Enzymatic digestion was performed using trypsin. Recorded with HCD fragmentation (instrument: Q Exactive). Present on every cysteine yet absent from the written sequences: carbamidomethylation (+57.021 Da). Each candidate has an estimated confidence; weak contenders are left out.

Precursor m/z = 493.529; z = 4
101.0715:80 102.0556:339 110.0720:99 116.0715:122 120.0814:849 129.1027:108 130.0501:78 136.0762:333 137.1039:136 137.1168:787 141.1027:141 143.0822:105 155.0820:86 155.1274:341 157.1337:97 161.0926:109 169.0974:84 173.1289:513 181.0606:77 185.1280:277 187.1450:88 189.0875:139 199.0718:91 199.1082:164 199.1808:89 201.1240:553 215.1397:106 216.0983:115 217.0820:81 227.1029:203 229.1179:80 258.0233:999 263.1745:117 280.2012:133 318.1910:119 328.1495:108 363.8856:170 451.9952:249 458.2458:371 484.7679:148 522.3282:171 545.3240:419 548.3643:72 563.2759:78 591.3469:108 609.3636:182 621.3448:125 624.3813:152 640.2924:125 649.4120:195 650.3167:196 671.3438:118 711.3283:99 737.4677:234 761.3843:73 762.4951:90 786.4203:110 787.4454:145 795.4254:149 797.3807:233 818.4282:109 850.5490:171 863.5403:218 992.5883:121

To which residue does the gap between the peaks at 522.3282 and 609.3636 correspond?
The gap equals 87.0354 and corresponds to serine (S), which has a residue mass of 87.0320.

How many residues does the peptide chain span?
Number of residues: 17.

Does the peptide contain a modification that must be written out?
Yes, record a heavy SILAC label on R2, a heavy SILAC label on R16 and a heavy SILAC label on K17.

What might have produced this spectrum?
LR[Label:13C(6)15N(4)]LESEGSPETLTNLR[Label:13C(6)15N(4)]K[Label:13C(6)15N(2)]
Chance of being right: 99%
Runners-up: none

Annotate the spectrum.
102.0556	immonium E
137.1168	y1-H2O
155.1274	y1
263.1745	b2-NH3
280.2012	b2
363.8856	y9^3
522.3282	b4
545.3240	y9^2
548.3643	y4
591.3469	b5-H2O
609.3636	b5
649.4120	y5
762.4951	y6
795.4254	b7
863.5403	y7
992.5883	y8

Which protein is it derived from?
Very-long-chain (3R)-3-hydroxyacyl-CoA dehydratase 3 (HACD3, Q9P035, Homo sapiens), residues 131 to 147.

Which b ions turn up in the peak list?
b2, b4, b5 and b7.